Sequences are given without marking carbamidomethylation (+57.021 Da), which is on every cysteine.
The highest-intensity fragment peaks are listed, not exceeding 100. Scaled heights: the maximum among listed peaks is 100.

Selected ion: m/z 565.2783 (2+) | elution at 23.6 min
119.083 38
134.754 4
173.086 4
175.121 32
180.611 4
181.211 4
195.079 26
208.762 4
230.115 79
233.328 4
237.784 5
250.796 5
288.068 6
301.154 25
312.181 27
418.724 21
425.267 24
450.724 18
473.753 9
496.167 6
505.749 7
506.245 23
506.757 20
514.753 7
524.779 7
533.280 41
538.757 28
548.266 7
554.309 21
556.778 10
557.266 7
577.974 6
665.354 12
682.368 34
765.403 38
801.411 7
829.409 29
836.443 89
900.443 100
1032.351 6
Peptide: TQAM[Oxidation]QELHR (0.99)
Mods: oxidation on M4
Formula: C45H76N16O16S
Calculated mass: 1128.5346 Da
Mass error: +6.6 ppm
Share of listed intensity explained: 73%
Bonds covered: 8 of 8
Source protein: GTPase IMAP family member 4 (GIMAP4, Q9NUV9)
Organism: Homo sapiens
Observed mass: 1128.542 Da
Identified fragments: 175.121 y1+ | 230.115 b2+ | 301.154 b3+ | 312.181 y2+ | 418.724 y7-CH4SO++ | 425.267 y3+ | 450.724 y7++ | 505.749 y8-H2O++ | 506.245 y8-NH3++ | 514.753 y8++ | 533.280 precursor-CH4SO++ | 554.309 y4+ | 682.368 y5+ | 765.403 y6-CH4SO+ | 829.409 y6+ | 836.443 y7-CH4SO+ | 900.443 y7+

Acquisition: The sample was taken from Homo sapiens. Fragmentation | HCD.